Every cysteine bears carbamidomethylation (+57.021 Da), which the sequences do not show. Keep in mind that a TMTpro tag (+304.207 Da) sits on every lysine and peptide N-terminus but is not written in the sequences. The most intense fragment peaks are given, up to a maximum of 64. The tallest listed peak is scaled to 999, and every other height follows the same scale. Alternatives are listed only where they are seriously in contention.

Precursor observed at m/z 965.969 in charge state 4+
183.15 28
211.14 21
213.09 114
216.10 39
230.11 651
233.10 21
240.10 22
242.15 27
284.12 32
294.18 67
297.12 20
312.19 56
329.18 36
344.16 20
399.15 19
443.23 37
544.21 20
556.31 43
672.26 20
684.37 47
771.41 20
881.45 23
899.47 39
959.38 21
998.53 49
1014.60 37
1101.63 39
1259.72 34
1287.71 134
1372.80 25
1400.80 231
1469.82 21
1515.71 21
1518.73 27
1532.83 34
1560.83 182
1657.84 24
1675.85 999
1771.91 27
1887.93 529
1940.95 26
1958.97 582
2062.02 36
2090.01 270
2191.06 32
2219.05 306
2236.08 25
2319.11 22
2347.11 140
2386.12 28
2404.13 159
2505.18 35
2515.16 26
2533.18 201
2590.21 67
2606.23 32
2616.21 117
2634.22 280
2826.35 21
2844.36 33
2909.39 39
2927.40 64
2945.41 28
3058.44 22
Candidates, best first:
1. QTRPVQSWLCDPDAMEQGETPLTMLQSQVPN, 0.99
Mods: only the fixed ones
Theoretical neutral mass: 3859.8504 Da
Intensity explained: 93%
Species: Rattus norvegicus
Termini: one end was not made by the enzyme
Annotation: 1675.85 = b11 | 230.11 = y2 | 1958.97 = b14 | 1887.93 = b13 | 2219.05 = b16 | 2634.22 = b20 | 2090.01 = b15 | 1400.80 = b9 | 2533.18 = b19 | 1560.83 = b10 | 2404.13 = b18 | 2347.11 = b17 | 1287.71 = b8 | 2616.21 = b20-18 | 213.09 = y2-17 | 294.18 = internal-TPL-18 | 2927.40 = b23-18 | 312.19 = internal-TPL | 684.37 = internal-PLTMLQ | 556.31 = internal-PLTML | 1101.63 = b7 | 216.10 = internal-QS | 1014.60 = b6 | 443.23 = internal-PLTM | 2062.02 = a15 | 329.18 = y3 | 2505.18 = a19 | 1532.83 = a10 | 1259.72 = a8 | 2844.36 = b22 | 2191.06 = a16 | 284.12 = internal-PDA | 2606.23 = a20 | 2386.12 = b18-18 | 2945.41 = b23 | 183.15 = internal-PL-28 | 242.15 = internal-LQ | 2515.16 = b19-18 | 1940.95 = b14-18 | 1372.80 = a9 | 1657.84 = b11-18 | 3058.44 = b24-18 | 2319.11 = a17 | 211.14 = internal-PL | 233.10 = internal-TM | 2826.35 = b22-18 | 544.21 = internal-PDAME | 344.16 = internal-QSQ | 672.26 = internal-PDAMEQ | 399.15 = internal-DPDA

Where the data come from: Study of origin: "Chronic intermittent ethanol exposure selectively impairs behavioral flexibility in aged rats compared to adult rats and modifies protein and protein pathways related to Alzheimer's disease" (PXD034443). The sample originates from Rattus norvegicus. Sample details: material: hippocampus; time: aged (70 weeks old at start); tmt mix: ethanol gavage and water gavage rats; fraction: 23. Enzyme: trypsin. Note that the instrument was Q Exactive HF.